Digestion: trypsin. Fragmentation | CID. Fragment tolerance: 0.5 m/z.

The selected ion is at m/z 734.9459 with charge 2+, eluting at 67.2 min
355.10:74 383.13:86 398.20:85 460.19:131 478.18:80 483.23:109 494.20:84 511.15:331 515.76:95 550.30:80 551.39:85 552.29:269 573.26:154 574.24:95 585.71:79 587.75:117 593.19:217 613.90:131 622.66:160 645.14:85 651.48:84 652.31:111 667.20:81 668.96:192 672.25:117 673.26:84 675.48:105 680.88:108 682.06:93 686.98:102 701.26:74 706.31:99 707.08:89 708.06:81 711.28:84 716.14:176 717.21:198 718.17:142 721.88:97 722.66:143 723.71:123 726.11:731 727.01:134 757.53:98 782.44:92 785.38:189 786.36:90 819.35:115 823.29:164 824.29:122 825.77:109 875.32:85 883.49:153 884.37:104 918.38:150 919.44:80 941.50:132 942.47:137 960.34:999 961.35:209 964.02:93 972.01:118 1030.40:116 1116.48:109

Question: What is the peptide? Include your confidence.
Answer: QLASQGVLVILTAR
Probability correct: 99%

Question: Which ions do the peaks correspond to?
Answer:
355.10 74 ?
383.13 86 b4-NH3
398.20 85 ?
460.19 131 y4
478.18 80 ?
483.23 109 ?
494.20 84 ?
511.15 331 b5-NH3
515.76 95 ?
550.30 80 ?
551.39 85 ?
552.29 269 ?
573.26 154 y5
574.24 95 ?
585.71 79 ?
587.75 117 ?
593.19 217 ?
613.90 131 ?
622.66 160 ?
645.14 85 ?
651.48 84 ?
652.31 111 ?
667.20 81 b7-NH3
668.96 192 ?
672.25 117 y6
673.26 84 ?
675.48 105 ?
680.88 108 ?
682.06 93 ?
686.98 102 ?
701.26 74 ?
706.31 99 ?
707.08 89 ?
708.06 81 ?
711.28 84 ?
716.14 176 ?
717.21 198 ?
718.17 142 ?
721.88 97 ?
722.66 143 ?
723.71 123 ?
726.11 731 p-H2O++
727.01 134 ?
757.53 98 ?
782.44 92 ?
785.38 189 y7
786.36 90 y7 13C
819.35 115 ?
823.29 164 ?
824.29 122 ?
825.77 109 ?
875.32 85 ?
883.49 153 ?
884.37 104 ?
918.38 150 ?
919.44 80 ?
941.50 132 y9
942.47 137 ?
960.34 999 ?
961.35 209 ?
964.02 93 ?
972.01 118 ?
1030.40 116 ?
1116.48 109 ?

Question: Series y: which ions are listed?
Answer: y4, y5, y6, y7 and y9.

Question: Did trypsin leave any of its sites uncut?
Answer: No missed cleavages.

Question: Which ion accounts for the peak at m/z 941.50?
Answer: The peak at m/z 941.50 belongs to y9, i.e. the last 9 residues (GVLVILTAR), charge 1+.